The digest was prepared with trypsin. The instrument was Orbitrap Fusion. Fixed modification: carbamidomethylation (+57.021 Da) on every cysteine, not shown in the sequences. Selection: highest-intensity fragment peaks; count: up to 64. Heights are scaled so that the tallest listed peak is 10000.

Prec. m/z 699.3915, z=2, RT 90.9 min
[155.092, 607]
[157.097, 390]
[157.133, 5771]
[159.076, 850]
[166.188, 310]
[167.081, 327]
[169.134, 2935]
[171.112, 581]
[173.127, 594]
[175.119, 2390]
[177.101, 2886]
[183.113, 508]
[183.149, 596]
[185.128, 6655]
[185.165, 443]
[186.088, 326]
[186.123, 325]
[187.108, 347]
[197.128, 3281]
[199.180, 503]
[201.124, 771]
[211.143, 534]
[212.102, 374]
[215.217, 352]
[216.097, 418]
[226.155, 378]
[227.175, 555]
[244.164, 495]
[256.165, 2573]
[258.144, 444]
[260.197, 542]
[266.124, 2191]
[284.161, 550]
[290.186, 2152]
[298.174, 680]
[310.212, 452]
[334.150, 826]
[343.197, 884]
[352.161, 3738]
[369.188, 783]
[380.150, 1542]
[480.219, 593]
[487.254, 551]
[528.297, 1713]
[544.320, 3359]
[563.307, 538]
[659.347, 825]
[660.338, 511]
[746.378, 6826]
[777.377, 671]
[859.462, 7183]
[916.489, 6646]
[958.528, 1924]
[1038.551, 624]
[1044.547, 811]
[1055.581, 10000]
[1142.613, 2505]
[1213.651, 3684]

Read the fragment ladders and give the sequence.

Neutral precursor mass: 1396.768 Da, from m/z 699.3915 at charge 2+.

y ions, from the C-terminus, starting at water plus a proton (19.018):
y1 175.119: +156.101 = R
y? 544.320: +369.201 = an unresolved gap
y? 659.347: +115.027 = D
y? 746.378: +87.031 = S
y? 859.462: +113.084 = L/I
y? 958.528: +99.066 = V
y? 1055.581: +97.053 = P
y? 1142.613: +87.032 = S
y? 1213.651: +71.038 = A
Spacing between the final y ion and MH+: 184.12 = a gap (could be A + L/I, in either order)

In the b series, reading runs from the N-terminus and begins at a proton (1.007):
b2 185.128: +184.121 = a gap (could be A + L/I, in either order)
b3 256.165: +71.037 = A
b4 343.197: +87.032 = S

These singly charged ions give only part of the sequence: [184.121 Da]ASPVLSD[369.201 Da]R. Leu and Ile weigh the same, so both are written L.

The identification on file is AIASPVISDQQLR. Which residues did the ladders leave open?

AI weighs 184.121, for the gap of 184.121.
QQL weighs 369.201, for the gap of 369.201.
Peptide mass: 1396.767 Da (calculated).

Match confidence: 0.99
Interpreted peaks: {"a2": 157.133, "internal AS": 159.076, "internal PV-CO": 169.134, "internal IS-CO": 173.127, "y1": 175.119, "internal IS-H2O": 183.113, "b2": 185.128, "internal PV": 197.128, "internal IS": 201.124, "b3": 256.165, "internal SPV": 284.161, "internal PVI": 310.212, "b4": 343.197, "y9^2": 528.297, "y4": 544.320, "y5": 659.347, "y6": 746.378, "y7": 859.462, "y8": 958.528, "y9-NH3": 1038.551, "y9": 1055.581, "y10": 1142.613, "y11": 1213.651}